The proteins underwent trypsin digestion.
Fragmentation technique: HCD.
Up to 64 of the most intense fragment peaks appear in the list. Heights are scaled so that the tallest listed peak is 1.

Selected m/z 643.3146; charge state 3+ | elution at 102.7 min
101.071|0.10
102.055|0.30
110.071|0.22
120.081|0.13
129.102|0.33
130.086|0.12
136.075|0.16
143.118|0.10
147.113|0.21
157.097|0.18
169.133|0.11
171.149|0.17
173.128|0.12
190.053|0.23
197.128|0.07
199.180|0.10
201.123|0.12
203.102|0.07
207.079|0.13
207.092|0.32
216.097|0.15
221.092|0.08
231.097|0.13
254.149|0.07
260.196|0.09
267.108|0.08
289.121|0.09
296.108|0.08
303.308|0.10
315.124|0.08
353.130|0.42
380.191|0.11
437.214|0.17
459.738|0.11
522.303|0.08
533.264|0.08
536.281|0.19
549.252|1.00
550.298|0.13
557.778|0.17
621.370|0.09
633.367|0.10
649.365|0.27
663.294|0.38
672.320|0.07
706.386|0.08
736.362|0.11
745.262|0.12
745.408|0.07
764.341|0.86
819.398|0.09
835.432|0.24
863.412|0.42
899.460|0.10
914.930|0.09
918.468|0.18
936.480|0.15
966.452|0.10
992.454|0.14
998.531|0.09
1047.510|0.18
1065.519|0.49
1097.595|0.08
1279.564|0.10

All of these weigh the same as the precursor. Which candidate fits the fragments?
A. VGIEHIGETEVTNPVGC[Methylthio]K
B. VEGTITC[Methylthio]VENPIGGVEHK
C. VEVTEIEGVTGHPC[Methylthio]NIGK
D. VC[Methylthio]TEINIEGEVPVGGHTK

Chosen: A (VGIEHIGETEVTNPVGC[Methylthio]K). Ion matches (b and y): 18 for A, 2 for B, 2 for C and 2 for D.

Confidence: 0.99
Peaks accounted for: 549.252 is y5; 764.341 is y7; 1065.519 is b10; 863.412 is y8; 353.130 is y3; 663.294 is y6; 129.102 is a2; 102.055 is immonium E; 649.365 is b6; 835.432 is b8; 110.071 is immonium H; 147.113 is y1; 536.281 is b5; 918.468 is b9-H2O; 1047.510 is b10-H2O; 157.097 is b2; 437.214 is int GIEH; 936.480 is b9; 216.097 is int TN; 992.454 is y9; 231.097 is int ET; 201.123 is int VT; 130.086 is y1-NH3; 173.128 is int VT-CO; 380.191 is int IEH; 459.738 is b9-H2O++; 169.133 is int PV-CO; 1279.564 is y12; 621.370 is a6; 914.930 is y17++; 533.264 is b10++; 267.108 is int EH; 296.108 is y2; 706.386 is b7; 254.149 is int PVG; 197.128 is int PV; 203.102 is int ET-CO